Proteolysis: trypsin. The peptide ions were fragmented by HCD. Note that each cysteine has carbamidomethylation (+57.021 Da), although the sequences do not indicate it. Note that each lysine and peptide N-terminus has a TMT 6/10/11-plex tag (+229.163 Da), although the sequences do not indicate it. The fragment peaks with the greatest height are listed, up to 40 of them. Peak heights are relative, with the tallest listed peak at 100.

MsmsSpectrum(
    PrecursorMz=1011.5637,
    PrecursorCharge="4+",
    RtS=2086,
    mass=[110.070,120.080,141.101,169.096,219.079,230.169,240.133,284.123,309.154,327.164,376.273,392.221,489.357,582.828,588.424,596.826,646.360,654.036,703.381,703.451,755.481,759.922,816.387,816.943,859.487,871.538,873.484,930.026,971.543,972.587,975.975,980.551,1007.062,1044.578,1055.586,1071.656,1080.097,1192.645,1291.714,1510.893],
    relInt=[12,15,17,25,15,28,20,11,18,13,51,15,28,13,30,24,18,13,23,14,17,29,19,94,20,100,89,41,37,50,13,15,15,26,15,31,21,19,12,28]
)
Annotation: y1 (376.273), y2 (489.357), y3 (588.424), y4 (703.451), y6 (871.538), y7 (972.587), y8 (1071.656), y13 (1510.893), y19++ (1007.062), b5 (755.481), b8 (1055.586), b9 (1192.645), b9++ (596.826), b10 (1291.714), b10++ (646.360), b12++ (703.381), b13++ (759.922), b14++ (816.943), b15++ (873.484), b16++ (930.026), b17++ (980.551), b19++ (1044.578), b20++ (1080.097), b17-H2O++ (971.543), int(PA-CO) (141.101), int(PA) (169.096), int(AM[Oxidation]) (219.079), int(PAA) (240.133), int(PAD) (284.123), int(PAAS) (327.164), H immonium (110.070), whole tag (230.169)
Putative IDs:
1. LLLADENGHVGGINLLTAGAM[Oxidation]AGVPAASLVTPADVIK: confident, 99%
Modifications: oxidation on M21; Formula: C174[13C]8H306N44[15N]2O54S; Error: -7.1 ppm; Bonds covered: 21 of 36; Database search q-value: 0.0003; Neutral mass: 4042.226 Da; Residues whose order the peaks leave open: L1-D5, E6-G8, M21-V24, P25-L29, P32-A33